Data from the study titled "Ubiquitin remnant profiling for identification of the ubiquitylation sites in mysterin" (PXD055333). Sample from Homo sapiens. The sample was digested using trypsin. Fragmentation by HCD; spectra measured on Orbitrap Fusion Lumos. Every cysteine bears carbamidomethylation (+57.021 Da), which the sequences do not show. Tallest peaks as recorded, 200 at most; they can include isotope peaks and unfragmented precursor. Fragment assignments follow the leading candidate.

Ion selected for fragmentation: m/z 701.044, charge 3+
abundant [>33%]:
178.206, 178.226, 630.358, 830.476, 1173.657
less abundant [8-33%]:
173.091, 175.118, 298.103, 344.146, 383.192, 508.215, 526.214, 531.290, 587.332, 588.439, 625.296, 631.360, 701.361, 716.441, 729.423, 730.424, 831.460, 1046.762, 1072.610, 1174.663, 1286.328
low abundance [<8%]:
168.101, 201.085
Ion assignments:
mz,ion
175.12,y1 +R
531.29,y4 +ENI
630.36,y5 +V
729.42,y6 +V
830.48,y7 +T
1072.61,y8 +K[+114.0429]
1173.66,y9 +T
587.33,y9++
201.09,b2 +EA
298.10,b3-H2O
526.21,b5-H2O
173.09,a2
344.15,int(DLD)
631.36,y5 isotope
730.42,y6 isotope
1174.66,y9 isotope
Putative peptide: EADLDVATITK[+114.0429]TVVENIR (0.90)
Modified residues: a diglycine remnant of ubiquitin on K11
Calculated monoisotopic mass: 2100.1063 Da
Protein: Nuclear pore complex protein Nup107 (NUP107, P57740)
Species: Homo sapiens